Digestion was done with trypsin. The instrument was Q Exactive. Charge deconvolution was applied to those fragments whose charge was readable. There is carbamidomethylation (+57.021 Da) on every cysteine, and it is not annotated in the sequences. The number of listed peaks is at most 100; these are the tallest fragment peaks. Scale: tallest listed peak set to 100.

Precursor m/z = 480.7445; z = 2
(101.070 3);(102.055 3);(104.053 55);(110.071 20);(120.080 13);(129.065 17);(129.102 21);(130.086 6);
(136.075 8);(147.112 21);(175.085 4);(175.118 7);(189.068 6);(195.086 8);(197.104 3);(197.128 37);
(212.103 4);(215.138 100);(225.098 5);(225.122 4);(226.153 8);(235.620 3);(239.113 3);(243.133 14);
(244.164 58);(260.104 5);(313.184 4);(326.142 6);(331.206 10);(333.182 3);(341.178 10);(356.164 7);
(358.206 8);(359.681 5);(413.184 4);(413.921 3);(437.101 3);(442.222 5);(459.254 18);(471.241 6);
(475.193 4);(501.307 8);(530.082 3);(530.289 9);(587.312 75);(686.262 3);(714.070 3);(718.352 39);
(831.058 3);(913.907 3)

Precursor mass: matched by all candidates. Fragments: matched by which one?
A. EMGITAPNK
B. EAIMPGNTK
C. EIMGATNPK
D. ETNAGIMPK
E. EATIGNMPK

C
A count of matched b and y ions gives 3 for A, 1 for B, 9 for C, 2 for D and 2 for E.

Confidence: 99%
Marked peaks: 215.14 -> a2; 587.31 -> y6; 244.16 -> y2; 104.05 -> imm(M); 718.35 -> y7; 147.11 -> y1; 129.10 -> y1-H2O; 459.25 -> y4; 129.07 -> internal GA; 243.13 -> b2; 341.18 -> y3-NH3; 530.29 -> y5; 358.21 -> y3; 226.15 -> y2-H2O; 356.16 -> b3-H2O; 130.09 -> y1-NH3; 189.07 -> internal MG; 359.68 -> y7++; 260.10 -> internal MGA; 225.12 -> b2-H2O; 212.10 -> internal NP; 413.18 -> b4-H2O; 102.06 -> a1; 101.07 -> internal GA-CO